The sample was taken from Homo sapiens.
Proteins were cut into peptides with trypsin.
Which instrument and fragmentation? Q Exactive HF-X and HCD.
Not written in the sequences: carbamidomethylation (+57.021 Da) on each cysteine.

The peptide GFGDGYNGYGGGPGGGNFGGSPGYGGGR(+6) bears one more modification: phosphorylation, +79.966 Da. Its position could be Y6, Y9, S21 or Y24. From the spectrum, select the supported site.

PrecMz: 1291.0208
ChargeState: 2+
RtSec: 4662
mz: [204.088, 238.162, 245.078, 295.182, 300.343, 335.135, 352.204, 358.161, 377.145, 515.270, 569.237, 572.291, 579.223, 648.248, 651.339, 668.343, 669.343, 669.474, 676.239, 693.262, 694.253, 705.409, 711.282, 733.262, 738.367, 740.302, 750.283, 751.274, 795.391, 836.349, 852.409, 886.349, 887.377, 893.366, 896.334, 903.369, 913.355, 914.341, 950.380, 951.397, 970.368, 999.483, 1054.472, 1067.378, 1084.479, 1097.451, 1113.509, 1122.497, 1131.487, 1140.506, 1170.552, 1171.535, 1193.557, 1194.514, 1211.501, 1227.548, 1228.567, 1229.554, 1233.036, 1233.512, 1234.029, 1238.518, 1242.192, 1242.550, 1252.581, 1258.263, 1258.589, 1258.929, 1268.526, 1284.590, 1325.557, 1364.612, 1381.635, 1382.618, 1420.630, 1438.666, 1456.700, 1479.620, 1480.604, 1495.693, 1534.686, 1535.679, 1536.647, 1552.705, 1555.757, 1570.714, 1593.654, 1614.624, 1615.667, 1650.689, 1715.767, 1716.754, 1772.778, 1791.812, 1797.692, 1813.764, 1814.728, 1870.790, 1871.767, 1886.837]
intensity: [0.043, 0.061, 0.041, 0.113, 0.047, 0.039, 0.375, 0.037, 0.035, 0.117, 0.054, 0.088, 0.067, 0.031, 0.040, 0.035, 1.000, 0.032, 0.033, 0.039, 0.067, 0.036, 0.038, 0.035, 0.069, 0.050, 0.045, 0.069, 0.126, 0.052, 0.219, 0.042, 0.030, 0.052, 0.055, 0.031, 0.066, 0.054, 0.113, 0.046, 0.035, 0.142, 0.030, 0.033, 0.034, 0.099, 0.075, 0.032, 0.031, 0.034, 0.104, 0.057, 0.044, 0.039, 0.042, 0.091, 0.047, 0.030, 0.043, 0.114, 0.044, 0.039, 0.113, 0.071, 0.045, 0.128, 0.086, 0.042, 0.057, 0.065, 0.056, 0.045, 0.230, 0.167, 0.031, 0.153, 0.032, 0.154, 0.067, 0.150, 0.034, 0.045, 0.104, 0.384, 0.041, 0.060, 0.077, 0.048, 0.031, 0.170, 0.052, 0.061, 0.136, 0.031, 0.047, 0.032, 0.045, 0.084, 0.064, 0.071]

The residue carrying it is S21: GFGDGYNGYGGGPGGGNFGGS(ph)PGYGGGR(+6). On the basis of y5 at 515.270, y6 at 572.291 and y7 at 669.343, the site that fits is S21, not Y24. The ions y10 at 950.380, y16 at 1479.620 and y19 at 1650.689 fit S21 and not Y9. When tested against y10 at 950.380, y16 at 1479.620 and y19 at 1650.689, the placement at S21 holds and the placement at Y6 does not.

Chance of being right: 0.99
What each peak is:
mz,ion
238.162,y2
295.182,y3
335.135,int. GYN
352.204,y4
377.145,b4
515.270,y5
572.291,y6
579.223,b6-H2O
669.343,y7
693.262,b7-H2O
694.253,b7-NH3
711.282,b7
738.367,y8-H3PO4
740.302,y16++
750.283,b8-H2O
751.274,b8-NH3
795.391,y9-H3PO4
836.349,y8
852.409,y10-H3PO4
893.366,y9
913.355,b9-H2O
914.341,b9-NH3
950.380,y10
970.368,b10-H2O
999.483,y11-H3PO4
1097.451,y11
1113.509,y12-H3PO4
1170.552,y13-H3PO4
1211.501,y12
1227.548,y14-H3PO4
1238.518,b14-H2O
1268.526,y13
1284.590,y15-H3PO4
1325.557,y14
1381.635,y16-H3PO4
1438.666,y17-H3PO4
1479.620,y16
1495.693,y18-H3PO4
1536.647,y17
1552.705,y19-H3PO4
1593.654,y18
1614.624,b18-NH3
1650.689,y19
1715.767,y20-H3PO4
1772.778,y21-H3PO4
1813.764,y20
1814.728,b21-H3PO4
1870.790,y21
1886.837,y22-H3PO4